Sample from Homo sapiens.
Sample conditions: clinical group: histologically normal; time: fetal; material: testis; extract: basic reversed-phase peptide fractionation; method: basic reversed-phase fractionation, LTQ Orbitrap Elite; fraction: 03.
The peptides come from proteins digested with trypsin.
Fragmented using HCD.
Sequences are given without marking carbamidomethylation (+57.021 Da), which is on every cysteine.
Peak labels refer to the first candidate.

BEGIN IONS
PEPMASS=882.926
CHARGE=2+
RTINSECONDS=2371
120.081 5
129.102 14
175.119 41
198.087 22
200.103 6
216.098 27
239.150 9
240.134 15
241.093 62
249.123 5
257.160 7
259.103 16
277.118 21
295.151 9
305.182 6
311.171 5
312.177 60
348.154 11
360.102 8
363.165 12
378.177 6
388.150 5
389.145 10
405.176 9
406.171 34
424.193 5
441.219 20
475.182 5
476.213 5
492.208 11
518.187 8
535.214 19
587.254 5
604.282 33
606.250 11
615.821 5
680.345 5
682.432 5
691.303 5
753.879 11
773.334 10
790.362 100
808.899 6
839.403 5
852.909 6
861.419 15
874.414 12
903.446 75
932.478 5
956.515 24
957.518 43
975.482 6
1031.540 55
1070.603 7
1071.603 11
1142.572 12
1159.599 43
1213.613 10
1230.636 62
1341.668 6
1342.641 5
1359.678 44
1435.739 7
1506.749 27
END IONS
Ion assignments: 790.36 -> y5; 903.45 -> y6; 241.09 -> b2-H2O; 1230.64 -> y9; 312.18 -> y2; 1031.54 -> y7; 1359.68 -> y10; 1159.60 -> y8; 175.12 -> y1; 406.17 -> b3; 604.28 -> y4; 1506.75 -> y11; 277.12 -> int. FE; 441.22 -> y3; 535.21 -> b4; 259.10 -> b2; 874.41 -> parent-NH3^2+; 1142.57 -> y8-NH3; 348.15 -> int. FEA; 606.25 -> b5; 753.88 -> y11^2+; 1213.61 -> y9-NH3; 389.15 -> b3-NH3; 773.33 -> y5-NH3; 295.15 -> y2-NH3; 405.18 -> int. QFE; 518.19 -> b4-NH3; 257.16 -> int. QK; 808.90 -> y12-H2O^2+; 1341.67 -> y10-H2O; 378.18 -> a3; 200.10 -> int. AQ; 975.48 -> b8; 587.25 -> y4-NH3; 1342.64 -> y10-NH3; 680.35 -> y10^2+; 249.12 -> int. FE-CO; 424.19 -> y3-NH3; 615.82 -> y9^2+; 120.08 -> imm F; 476.21 -> int. QFEA
Putative peptide: (carb)-SQFEAQKIWYEHR - 99%
Modifications: carbamylation on the N-terminus
Molecular formula: C80H113N23O23
Cleavages seen: 11 of 12
Protein match: Isocitrate dehydrogenase [NADP] cytoplasmic (IDH1, O75874)
Location: 237-249
Species: Homo sapiens